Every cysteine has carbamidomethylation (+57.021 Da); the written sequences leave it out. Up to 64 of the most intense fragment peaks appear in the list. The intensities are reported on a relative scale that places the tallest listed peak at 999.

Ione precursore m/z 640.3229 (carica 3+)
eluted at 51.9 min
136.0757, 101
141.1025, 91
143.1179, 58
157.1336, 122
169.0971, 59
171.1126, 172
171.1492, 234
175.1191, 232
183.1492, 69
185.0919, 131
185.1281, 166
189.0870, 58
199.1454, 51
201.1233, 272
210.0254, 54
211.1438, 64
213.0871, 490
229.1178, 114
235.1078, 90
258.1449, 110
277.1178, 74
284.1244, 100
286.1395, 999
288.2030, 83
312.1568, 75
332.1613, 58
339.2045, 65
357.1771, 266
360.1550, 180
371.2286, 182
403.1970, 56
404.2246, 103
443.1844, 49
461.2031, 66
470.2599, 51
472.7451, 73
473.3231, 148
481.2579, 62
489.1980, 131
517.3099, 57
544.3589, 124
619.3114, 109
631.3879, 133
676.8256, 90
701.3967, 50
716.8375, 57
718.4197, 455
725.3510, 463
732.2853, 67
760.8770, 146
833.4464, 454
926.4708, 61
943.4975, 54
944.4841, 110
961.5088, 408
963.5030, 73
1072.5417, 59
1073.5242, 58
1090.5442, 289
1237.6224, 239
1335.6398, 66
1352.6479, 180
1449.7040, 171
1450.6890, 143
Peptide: LGDIAPDFEQDSSAGKIR
Estimated confidence: 99%
Elemental formula: C82H131N23O30
Monoisotopic mass: 1917.9432 Da
Error: +1.9 ppm
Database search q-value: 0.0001
Residues the ladder does not order: L1-G2, G15-K16
Fragment matches:
internal AP-CO: 141.1025
a2: 143.1179
internal IA-CO: 157.1336
internal AP: 169.0971
b2: 171.1126
y1: 175.1191
internal PD-CO: 185.0919
internal IA: 185.1281
internal DI-CO: 201.1233
internal PD: 213.0871
internal DI: 229.1178
a3: 258.1449
internal FE: 277.1178
internal APD: 284.1244
b3: 286.1395
y2: 288.2030
internal GDIA: 357.1771
internal PDF: 360.1550
b5: 470.2599
y9-NH3++: 472.7451
y4: 473.3231
y9++: 481.2579
internal PDFE: 489.1980
y5: 544.3589
y11++: 619.3114
y6: 631.3879
y12++: 676.8256
y7-NH3: 701.3967
y13-NH3++: 716.8375
y7: 718.4197
y13++: 725.3510
internal PDFEQD: 732.2853
y14++: 760.8770
y8: 833.4464
y9-H2O: 943.4975
y9-NH3: 944.4841
y9: 961.5088
y10-H2O: 1072.5417
y10-NH3: 1073.5242
y10: 1090.5442
y11: 1237.6224
y12: 1352.6479
y13: 1449.7040

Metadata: Proteolysis was carried out with trypsin. Fragmentation by HCD; spectra measured on Q Exactive.